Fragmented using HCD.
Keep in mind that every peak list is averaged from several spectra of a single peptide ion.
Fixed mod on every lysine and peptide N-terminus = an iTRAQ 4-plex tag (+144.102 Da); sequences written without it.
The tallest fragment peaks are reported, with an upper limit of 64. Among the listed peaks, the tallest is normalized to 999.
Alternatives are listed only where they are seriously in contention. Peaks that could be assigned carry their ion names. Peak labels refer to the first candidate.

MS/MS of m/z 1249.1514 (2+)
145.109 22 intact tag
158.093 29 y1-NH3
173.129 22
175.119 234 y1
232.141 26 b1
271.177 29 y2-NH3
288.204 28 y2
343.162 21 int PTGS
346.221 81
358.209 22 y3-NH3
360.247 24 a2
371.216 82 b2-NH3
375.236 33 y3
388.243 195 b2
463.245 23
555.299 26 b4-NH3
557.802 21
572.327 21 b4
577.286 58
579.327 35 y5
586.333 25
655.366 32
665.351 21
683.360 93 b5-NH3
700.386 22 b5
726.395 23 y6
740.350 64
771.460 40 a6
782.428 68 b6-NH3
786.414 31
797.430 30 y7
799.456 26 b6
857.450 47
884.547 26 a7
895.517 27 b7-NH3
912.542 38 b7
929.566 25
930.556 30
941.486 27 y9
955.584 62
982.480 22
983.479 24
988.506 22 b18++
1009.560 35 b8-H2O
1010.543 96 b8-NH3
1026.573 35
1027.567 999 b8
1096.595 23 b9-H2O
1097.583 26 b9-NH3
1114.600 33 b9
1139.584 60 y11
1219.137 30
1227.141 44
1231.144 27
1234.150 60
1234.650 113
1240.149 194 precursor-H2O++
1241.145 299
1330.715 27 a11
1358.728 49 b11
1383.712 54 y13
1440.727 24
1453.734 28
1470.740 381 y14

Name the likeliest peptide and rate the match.
SRPSQVLDSPFPTGSAFGFSLR (confidence 99%)

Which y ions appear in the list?
y1, y2, y3, y5, y6, y7, y9, y11, y13 and y14.

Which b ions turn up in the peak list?
b1, b2, b4, b5, b6, b7, b8, b9, b11 and b18.